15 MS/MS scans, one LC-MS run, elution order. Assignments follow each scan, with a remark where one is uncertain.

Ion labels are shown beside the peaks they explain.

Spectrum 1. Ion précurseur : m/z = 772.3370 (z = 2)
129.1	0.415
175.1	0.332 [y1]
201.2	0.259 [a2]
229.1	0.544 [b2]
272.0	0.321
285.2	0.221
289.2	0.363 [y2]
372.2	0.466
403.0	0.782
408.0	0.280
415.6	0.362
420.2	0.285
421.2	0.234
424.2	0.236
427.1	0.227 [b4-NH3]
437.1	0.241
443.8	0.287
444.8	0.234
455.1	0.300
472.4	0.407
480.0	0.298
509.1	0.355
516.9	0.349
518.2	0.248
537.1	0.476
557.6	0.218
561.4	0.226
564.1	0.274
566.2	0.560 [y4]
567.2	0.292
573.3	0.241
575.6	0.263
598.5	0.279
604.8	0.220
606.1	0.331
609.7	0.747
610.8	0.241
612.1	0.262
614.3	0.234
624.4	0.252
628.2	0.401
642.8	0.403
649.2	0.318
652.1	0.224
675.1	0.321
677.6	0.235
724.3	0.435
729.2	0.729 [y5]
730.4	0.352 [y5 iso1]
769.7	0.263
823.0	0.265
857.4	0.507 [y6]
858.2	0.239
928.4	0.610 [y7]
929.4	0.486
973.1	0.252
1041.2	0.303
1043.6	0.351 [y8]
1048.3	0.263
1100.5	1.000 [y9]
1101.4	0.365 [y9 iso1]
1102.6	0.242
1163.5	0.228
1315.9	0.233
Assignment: NNSQGN[Deamidated]AQYYNNR, probability 0.70; or NNSQGNAQ[Deamidated]YYNNR, probability 0.15; or NNSQGNAQYYN[Deamidated]NR, probability 0.10
The fragments leave the site open.
Protein match: Eukaryotic initiation factor 4F subunit p130 (TIF4632, P39936)

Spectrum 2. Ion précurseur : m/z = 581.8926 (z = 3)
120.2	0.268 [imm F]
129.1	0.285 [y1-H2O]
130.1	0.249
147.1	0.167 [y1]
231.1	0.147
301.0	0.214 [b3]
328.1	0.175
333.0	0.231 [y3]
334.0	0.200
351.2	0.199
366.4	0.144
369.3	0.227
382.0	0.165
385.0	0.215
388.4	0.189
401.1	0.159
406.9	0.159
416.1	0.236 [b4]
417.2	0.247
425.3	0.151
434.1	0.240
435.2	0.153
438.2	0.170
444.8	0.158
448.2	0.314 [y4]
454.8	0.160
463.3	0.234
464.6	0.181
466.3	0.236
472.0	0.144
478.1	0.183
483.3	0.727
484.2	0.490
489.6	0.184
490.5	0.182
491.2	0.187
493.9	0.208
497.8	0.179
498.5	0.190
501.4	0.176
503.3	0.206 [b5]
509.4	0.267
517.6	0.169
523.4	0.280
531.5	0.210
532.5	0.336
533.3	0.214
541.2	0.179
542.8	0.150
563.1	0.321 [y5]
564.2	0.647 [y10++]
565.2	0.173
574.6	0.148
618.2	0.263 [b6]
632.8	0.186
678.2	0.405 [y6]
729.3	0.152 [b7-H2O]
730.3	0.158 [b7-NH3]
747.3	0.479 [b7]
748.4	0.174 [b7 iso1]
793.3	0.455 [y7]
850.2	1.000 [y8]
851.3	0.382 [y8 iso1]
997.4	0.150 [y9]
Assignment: N[Deamidated]GKDSDEFGDDDDGEK, probability 0.95
Calculated monoisotopic mass: 1742.6391 Da; Bond coverage: 12 of 15; Protein match: Ribosomal RNA-processing protein 12 (RRP12, Q12754)

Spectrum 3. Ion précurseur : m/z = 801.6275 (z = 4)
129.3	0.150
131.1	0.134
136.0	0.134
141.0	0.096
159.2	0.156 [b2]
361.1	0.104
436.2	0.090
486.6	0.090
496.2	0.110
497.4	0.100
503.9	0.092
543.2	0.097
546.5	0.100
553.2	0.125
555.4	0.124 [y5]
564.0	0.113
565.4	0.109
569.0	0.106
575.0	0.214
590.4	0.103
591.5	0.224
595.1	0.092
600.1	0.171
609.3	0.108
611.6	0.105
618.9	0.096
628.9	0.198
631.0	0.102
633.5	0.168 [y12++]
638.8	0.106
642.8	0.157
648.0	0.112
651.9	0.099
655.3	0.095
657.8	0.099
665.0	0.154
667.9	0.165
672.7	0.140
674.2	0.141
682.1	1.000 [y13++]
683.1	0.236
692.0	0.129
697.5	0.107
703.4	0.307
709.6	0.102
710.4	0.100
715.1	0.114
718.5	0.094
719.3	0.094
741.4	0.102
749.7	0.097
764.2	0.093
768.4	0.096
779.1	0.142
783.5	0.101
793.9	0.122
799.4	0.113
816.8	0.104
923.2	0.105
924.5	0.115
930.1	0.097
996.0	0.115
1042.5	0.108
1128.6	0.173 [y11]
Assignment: SAGTEISSSES[Phospho]PDKATPDPHSNSTIAGHTLK at M+1, probability 0.25; or SAGTEIS[Phospho]SSESPDKATPDPHSNSTIAGHTLK at M+1, probability 0.15; or SAGTEISSSESPDKAT[Phospho]PDPHSNSTIAGHTLK at M+1, probability 0.10; or SAGT[Phospho]EISSSESPDKATPDPHSNSTIAGHTLK at M+1, probability 0.10
The fragments leave the site open.

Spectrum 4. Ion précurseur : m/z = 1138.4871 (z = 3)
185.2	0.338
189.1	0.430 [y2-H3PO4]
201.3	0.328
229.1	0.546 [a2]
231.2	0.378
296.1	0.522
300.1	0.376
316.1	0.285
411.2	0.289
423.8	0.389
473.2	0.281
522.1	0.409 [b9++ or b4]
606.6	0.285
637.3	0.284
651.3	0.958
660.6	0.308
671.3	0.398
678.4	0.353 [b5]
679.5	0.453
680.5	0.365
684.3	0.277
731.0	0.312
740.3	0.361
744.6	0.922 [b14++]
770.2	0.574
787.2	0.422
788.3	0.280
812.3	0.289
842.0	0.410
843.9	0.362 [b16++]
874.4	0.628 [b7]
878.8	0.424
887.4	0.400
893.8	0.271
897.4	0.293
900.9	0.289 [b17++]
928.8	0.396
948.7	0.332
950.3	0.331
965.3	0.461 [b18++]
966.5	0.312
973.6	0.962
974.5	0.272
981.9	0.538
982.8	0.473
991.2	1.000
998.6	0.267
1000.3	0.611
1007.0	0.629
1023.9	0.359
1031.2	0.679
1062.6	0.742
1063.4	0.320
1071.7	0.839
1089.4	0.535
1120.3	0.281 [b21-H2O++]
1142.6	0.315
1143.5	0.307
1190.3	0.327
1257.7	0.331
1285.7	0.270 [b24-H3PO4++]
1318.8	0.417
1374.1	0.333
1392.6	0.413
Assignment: KQQHRPVPATSAGEPTDETEPES[Phospho]DTEVET[Phospho]S at M+1, probability 0.15; or KQQHRPVPATSAGEPTDET[Phospho]EPESDTEVET[Phospho]S at M+1, probability 0.15; or KQQHRPVPATSAGEPTDETEPES[Phospho]DTEVETS[Phospho] at M+1, probability 0.10; or KQQHRPVPATSAGEPTDET[Phospho]EPESDTEVETS[Phospho] at M+1, probability 0.10
The fragments leave the site open.

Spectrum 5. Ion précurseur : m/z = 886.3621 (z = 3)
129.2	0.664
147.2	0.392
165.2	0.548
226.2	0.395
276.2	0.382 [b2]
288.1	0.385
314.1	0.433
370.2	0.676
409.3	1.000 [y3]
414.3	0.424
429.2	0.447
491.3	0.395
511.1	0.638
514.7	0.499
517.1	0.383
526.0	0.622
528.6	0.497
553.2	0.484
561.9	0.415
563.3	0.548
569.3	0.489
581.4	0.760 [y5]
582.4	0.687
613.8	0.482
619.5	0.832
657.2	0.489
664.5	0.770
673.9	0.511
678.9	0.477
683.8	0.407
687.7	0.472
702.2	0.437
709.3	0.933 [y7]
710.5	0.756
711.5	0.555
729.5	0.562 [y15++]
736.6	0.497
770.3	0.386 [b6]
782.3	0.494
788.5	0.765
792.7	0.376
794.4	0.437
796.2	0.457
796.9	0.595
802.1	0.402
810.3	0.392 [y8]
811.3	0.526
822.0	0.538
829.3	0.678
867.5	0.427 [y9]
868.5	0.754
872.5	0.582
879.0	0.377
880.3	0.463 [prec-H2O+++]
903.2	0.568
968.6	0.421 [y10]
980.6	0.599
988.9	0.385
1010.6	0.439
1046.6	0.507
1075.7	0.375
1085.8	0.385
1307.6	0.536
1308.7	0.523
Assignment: FQDPS[Phospho]DSDLNDDGDSTGTGAATPHR at M+1, probability 0.35; or FQDPSDSDLNDDGDS[Phospho]TGTGAATPHR at M+1, probability 0.25; or FQDPSDS[Phospho]DLNDDGDSTGTGAATPHR at M+1, probability 0.25; or FQDPSDSDLNDDGDST[Phospho]GTGAATPHR at M+1, probability 0.05
The fragments leave the site open.
Protein match: Inactive deaminase YJL070C (YJL070C, P40361)

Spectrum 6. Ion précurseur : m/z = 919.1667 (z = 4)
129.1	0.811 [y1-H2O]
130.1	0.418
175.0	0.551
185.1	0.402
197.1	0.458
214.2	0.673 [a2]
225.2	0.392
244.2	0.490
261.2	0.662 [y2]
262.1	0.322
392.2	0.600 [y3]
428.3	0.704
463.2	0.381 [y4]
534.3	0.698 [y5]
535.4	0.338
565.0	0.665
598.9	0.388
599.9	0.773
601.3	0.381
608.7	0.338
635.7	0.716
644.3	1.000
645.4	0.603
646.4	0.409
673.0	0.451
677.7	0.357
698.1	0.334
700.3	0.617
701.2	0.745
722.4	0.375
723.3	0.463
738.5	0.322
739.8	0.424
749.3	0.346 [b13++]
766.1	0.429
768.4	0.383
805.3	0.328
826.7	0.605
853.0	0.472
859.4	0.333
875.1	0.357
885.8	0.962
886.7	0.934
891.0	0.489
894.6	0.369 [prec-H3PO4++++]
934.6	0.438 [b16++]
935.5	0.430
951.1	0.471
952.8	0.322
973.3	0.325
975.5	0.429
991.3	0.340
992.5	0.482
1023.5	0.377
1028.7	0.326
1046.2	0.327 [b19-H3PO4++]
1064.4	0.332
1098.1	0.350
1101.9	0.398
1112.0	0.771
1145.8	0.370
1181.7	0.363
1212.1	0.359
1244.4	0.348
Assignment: QLALDEHDS[Phospho]HSAILEQPSHSTNC[Carbamidomethyl]SSSNIAAMNK at M+1, probability 0.40; or QLALDEHDSHS[Phospho]AILEQPSHSTNC[Carbamidomethyl]SSSNIAAMNK at M+1, probability 0.40
The fragments leave the site open.

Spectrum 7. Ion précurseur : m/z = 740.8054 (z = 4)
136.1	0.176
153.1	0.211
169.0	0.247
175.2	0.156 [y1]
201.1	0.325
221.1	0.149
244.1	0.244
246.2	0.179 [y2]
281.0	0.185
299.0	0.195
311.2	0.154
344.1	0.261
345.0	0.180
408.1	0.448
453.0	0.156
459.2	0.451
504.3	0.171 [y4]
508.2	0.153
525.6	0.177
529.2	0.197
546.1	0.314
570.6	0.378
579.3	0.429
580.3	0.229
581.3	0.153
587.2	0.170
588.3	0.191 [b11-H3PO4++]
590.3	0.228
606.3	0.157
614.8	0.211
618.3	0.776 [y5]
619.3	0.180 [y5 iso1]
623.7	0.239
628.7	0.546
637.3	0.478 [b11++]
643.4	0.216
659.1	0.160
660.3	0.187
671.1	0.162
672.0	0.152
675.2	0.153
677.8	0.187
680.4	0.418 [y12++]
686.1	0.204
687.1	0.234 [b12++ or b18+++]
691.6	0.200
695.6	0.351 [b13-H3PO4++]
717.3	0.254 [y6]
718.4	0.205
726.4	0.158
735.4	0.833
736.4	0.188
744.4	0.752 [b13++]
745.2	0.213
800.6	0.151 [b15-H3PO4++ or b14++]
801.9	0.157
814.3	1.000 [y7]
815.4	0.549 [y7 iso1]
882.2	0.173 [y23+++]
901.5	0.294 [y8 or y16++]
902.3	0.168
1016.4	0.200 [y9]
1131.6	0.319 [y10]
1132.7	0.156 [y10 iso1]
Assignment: ESVHNHS[Phospho]DGDDVDIPMDDSPVNEEAR at M+1, probability 0.65; or ES[Phospho]VHNHSDGDDVDIPMDDSPVNEEAR at M+1, probability 0.35
The fragments leave the site open.
Protein match: Serine/arginine (SR)-type shuttling mRNA binding protein HRB1 (HRB1, P38922)

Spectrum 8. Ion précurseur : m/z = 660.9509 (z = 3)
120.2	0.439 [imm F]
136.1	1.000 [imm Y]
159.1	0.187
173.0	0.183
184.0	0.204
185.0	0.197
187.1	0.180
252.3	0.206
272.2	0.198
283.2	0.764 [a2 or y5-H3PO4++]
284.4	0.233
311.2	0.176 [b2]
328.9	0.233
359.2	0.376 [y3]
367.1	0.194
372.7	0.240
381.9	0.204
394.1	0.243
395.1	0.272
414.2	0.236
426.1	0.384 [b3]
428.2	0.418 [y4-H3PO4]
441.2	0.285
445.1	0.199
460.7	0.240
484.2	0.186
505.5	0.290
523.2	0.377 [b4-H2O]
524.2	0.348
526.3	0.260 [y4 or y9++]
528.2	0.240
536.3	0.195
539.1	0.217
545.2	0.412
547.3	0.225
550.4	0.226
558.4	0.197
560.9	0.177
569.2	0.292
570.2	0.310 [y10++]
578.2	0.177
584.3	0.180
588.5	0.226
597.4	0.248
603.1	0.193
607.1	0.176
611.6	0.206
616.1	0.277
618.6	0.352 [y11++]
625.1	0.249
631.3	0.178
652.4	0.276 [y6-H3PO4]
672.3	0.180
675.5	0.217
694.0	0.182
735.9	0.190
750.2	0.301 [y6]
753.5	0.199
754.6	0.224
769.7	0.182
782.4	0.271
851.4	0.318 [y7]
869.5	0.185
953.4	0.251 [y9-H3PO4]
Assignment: FYDDFGPSSITSHS[Phospho]PSR at M+1, probability 0.95
Calculated monoisotopic mass: 1978.8098 Da; Bond coverage: 7 of 16; Protein match: Holliday junction resolvase YEN1 (YEN1, P40028)

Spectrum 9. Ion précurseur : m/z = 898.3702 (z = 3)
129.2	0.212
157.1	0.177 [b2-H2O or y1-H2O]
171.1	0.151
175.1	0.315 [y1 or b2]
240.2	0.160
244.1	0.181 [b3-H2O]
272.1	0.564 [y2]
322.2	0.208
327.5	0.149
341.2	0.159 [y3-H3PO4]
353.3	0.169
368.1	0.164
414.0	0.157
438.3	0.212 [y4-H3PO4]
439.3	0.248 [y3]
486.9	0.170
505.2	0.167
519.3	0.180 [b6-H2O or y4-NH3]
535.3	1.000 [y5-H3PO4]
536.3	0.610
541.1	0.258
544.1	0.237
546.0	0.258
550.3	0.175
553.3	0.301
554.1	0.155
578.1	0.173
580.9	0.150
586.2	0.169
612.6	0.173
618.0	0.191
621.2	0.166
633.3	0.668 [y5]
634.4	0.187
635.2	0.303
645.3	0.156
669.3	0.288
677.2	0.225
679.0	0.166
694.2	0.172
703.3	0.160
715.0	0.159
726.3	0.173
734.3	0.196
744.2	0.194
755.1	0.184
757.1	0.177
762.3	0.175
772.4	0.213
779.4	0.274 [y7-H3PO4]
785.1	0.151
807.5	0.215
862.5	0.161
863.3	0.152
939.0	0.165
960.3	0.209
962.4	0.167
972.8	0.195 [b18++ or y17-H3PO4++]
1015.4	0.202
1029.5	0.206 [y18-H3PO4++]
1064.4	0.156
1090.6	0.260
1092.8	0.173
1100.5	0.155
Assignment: SSSSTSLNSHS[Phospho]PLMTAM[Oxidation]EDPPS[Phospho]PR at M+1, probability 0.30; or S[Phospho]SSSTSLNSHSPLM[Oxidation]TAMEDPPS[Phospho]PR at M+1, probability 0.15; or SSSSTSLNSHS[Phospho]PLM[Oxidation]TAMEDPPS[Phospho]PR at M+1, probability 0.15; or SS[Phospho]SSTSLNSHSPLM[Oxidation]TAMEDPPS[Phospho]PR at M+1, probability 0.10
The fragments leave the site open.

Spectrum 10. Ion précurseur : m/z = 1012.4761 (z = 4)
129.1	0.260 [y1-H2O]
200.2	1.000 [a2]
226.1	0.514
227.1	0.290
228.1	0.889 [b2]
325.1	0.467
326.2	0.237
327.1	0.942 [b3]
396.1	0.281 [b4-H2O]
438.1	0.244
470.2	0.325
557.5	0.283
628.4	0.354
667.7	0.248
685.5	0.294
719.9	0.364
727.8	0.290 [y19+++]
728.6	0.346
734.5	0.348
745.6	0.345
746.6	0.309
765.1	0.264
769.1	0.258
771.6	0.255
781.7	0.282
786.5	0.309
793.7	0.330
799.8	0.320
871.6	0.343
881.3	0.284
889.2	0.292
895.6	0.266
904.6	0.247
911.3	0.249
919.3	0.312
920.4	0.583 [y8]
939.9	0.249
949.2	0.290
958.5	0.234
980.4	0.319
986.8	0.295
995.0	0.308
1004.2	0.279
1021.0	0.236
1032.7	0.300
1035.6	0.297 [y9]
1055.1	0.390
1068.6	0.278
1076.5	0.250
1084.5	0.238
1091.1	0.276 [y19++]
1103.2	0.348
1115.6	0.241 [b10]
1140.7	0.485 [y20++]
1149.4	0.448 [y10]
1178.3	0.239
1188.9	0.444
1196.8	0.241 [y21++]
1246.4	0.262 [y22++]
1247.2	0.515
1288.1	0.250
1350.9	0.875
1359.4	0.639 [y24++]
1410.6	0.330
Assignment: NLVSSNEDQQLTPQVLVSQERDESSLNDNNDNDNSK at M+1, probability 0.90
Calculated monoisotopic mass: 4044.8380 Da; Bond coverage: 11 of 35; Protein match: Rho-type GTPase-activating protein 2 (RGA2, Q06407)

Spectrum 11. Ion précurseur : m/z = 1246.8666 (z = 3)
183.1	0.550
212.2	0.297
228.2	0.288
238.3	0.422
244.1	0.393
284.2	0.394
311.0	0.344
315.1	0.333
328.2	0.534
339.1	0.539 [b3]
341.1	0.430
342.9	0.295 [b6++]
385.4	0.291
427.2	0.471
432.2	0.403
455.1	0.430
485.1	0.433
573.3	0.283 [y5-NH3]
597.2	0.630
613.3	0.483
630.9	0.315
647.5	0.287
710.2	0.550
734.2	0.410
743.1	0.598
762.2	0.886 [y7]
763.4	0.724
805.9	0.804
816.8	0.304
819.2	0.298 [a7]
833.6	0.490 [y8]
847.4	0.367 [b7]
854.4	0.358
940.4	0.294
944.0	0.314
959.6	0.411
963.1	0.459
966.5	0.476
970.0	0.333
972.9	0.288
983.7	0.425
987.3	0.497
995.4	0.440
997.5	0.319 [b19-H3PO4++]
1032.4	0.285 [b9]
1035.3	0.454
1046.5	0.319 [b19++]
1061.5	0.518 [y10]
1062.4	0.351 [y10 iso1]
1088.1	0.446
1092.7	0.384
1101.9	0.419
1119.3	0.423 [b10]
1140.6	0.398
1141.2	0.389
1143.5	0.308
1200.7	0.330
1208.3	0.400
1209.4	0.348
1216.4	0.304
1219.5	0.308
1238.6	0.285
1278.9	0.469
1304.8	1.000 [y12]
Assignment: SNHDDDYANSVQS[Phospho]YAASEGQVDNEDLAATSQLSR at M+1, probability 0.35; or SNHDDDYANSVQSY[Phospho]AASEGQVDNEDLAATSQLSR at M+1, probability 0.25; or SNHDDDYANSVQSYAAS[Phospho]EGQVDNEDLAATSQLSR at M+1, probability 0.20; or SNHDDDYANS[Phospho]VQSYAASEGQVDNEDLAATSQLSR at M+1, probability 0.10
The fragments leave the site open.
Protein match: ATP-dependent permease PDR12 (PDR12, Q02785)

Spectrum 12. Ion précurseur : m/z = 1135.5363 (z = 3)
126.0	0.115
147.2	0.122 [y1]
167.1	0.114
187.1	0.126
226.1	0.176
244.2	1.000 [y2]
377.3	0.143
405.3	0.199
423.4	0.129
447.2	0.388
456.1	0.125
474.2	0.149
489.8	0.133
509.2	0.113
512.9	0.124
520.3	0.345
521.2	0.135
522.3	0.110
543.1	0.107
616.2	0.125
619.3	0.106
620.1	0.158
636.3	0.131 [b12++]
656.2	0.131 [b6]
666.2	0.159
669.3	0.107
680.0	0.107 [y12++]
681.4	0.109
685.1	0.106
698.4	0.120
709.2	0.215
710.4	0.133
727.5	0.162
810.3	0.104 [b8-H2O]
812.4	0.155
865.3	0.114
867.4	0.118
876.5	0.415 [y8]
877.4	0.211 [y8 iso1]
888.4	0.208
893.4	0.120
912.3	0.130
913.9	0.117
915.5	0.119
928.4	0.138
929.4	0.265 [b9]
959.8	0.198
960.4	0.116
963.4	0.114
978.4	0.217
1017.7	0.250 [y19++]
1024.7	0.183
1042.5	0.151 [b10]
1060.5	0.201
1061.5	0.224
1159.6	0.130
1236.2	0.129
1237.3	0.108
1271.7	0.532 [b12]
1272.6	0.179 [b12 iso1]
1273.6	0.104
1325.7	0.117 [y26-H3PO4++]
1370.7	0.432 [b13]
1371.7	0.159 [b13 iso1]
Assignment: HSDNTTATTINDVPPPIDVGEATT[Phospho]PTM[Oxidation]TSVPK at M+1, probability 0.75; or HSDNTTATTINDVPPPIDVGEAT[Phospho]TPTM[Oxidation]TSVPK at M+1, probability 0.10
The fragments leave the site open.
Protein match: PAN2-PAN3 deadenylation complex subunit PAN3 (PAN3, P36102)

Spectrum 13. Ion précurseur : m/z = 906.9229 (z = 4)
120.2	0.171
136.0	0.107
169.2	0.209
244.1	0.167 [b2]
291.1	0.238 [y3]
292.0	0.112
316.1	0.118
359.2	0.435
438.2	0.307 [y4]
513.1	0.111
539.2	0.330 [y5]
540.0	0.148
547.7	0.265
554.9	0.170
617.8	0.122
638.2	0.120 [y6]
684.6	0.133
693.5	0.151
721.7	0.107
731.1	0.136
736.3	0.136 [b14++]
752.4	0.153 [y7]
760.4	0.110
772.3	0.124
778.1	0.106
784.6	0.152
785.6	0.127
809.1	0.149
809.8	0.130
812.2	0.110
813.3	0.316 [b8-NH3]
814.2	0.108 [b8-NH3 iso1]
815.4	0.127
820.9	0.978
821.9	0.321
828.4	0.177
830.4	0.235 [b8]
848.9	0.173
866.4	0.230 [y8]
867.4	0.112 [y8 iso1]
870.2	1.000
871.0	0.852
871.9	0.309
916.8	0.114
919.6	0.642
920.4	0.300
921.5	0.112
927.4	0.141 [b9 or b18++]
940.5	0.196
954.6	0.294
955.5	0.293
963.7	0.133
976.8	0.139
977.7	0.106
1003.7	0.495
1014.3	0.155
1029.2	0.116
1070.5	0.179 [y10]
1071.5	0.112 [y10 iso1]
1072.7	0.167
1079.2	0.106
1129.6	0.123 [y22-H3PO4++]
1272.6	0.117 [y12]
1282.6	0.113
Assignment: RSNGQSLSPVRSDSADVPAFS[Phospho]NSN[Deamidated]GFNNVTFGSK, probability 0.40; or RSN[Deamidated]GQSLSPVRSDSADVPAFS[Phospho]NSNGFNNVTFGSK, probability 0.25; or RSNGQSLSPVRSDSADVPAFS[Phospho]NSNGFN[Deamidated]NVTFGSK, probability 0.15
Protein match: Nucleoporin NUP53 (NUP53, Q03790)

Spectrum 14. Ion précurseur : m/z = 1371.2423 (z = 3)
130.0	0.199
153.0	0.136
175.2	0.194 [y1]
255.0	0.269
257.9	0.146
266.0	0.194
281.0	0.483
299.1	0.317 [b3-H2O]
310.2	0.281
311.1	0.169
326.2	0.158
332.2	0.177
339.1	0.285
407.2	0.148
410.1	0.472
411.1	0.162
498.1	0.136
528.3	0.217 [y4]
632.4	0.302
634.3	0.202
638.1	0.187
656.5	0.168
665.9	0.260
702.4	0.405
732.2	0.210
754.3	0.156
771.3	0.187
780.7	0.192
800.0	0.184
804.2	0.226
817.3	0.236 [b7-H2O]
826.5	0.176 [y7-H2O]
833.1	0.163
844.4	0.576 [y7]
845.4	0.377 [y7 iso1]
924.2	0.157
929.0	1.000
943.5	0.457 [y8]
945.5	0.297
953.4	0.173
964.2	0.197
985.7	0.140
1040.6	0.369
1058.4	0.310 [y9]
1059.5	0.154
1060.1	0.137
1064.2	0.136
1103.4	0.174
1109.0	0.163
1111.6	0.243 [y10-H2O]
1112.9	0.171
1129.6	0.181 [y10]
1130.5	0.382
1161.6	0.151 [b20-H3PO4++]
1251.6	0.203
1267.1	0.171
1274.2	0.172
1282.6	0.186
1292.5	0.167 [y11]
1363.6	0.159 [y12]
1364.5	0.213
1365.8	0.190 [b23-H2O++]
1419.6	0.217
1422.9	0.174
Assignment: TSQEYEPIQWSDESQTNNDS[Phospho]VNDAYADVNTTHESR at M+1, probability 0.25; or TSQEYEPIQWS[Phospho]DESQTNNDSVNDAYADVNTTHESR at M+1, probability 0.20; or TSQEYEPIQWSDES[Phospho]QTNNDSVNDAYADVNTTHESR at M+1, probability 0.15; or TSQEYEPIQWSDESQT[Phospho]NNDSVNDAYADVNTTHESR at M+1, probability 0.10
The fragments leave the site open.

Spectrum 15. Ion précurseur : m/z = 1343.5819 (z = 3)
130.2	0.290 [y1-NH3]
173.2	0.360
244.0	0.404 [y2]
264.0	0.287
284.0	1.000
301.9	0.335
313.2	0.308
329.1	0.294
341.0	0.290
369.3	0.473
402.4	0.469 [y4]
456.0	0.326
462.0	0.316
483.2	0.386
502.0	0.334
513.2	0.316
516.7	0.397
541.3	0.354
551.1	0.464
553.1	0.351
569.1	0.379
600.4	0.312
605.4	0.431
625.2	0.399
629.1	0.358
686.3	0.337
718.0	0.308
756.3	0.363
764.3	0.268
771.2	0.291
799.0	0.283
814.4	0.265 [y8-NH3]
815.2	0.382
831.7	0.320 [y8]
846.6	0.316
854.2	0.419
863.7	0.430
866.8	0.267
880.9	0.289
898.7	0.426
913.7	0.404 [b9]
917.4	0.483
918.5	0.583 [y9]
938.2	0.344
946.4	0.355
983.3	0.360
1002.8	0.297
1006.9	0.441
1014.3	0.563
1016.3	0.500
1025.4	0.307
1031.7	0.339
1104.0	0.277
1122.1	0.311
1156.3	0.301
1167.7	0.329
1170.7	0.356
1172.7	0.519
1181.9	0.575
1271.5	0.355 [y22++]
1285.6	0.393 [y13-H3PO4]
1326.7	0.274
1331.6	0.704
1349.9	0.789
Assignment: LDDASNSLPGDNSSNGHWNEEEYILAS[Phospho]NSNPSMGTPK at M+1, probability 0.55; or LDDASNSLPGDNSSNGHWNEEEYILASNS[Phospho]NPSMGTPK at M+1, probability 0.15
The fragments leave the site open.

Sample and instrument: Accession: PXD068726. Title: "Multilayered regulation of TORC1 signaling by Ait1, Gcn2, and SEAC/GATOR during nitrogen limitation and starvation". The sample originates from Saccharomyces cerevisiae. The proteins underwent trypsin digestion. Source instrument: Orbitrap Fusion Lumos. The fragment scans are low resolution (about ±0.5 m/z).